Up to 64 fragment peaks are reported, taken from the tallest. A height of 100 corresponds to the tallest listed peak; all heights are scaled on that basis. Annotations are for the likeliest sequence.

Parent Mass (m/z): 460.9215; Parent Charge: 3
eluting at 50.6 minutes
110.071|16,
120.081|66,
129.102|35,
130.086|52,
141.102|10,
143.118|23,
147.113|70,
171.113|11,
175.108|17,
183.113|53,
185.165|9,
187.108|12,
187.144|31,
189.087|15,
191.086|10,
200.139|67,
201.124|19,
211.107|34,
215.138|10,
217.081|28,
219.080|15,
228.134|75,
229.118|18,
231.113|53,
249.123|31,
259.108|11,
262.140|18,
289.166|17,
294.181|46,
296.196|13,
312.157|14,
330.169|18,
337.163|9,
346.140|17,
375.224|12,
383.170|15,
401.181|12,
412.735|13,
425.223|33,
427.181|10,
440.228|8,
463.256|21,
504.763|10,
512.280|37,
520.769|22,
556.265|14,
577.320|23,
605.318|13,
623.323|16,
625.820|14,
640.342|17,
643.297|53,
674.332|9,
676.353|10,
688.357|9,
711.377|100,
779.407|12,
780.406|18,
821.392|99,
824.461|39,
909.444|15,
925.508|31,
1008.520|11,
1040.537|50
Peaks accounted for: 147.113 (y1 +K) | 262.140 (y2 +D) | 375.224 (y3 +L) | 512.280 (y4 +H) | 640.342 (y5 +Q) | 711.377 (y6 +A) | 824.461 (y7 +L) | 412.735 (y7^2) | 925.508 (y8 +T) | 463.256 (y8^2) | 1040.537 (y9 +D) | 520.769 (y9^2) | 577.320 (y10^2 +L) | 228.134 (b2 +LN) | 129.102 (y1-H2O) | 130.086 (y1-NH3) | 312.157 (y5-NH3^2) | 625.820 (y11-NH3^2) | 211.107 (b2-NH3) | 200.139 (a2) | 187.144 (internal TL-CO) | 189.087 (internal DT-CO) | 201.124 (internal LD-CO) | 215.138 (internal TL) | 217.081 (internal DT) | 229.118 (internal LD) | 337.163 (internal AQH) | 110.071 (immonium H)
Rank 1: LNLDTLAQHLDK
Confidence in the match: confident
Theoretical neutral mass: 1379.7409 Da
Precursor error: +1.3 ppm
Bond coverage: 10 of 11
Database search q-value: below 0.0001
From protein: sn-1-specific diacylglycerol lipase ABHD11 (Abhd11, Q8K4F5)

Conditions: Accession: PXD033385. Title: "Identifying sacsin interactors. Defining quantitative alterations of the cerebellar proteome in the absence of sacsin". The study's record names Homo sapiens and Mus musculus. Recorded for this sample: strain: C57BL/6; material: cerebellum; genotype: wild type; extract: whole tissue lysate (8 M urea); method: Orbitrap Exploris 480. The digest was prepared with trypsin. The experiment used HCD for fragmentation.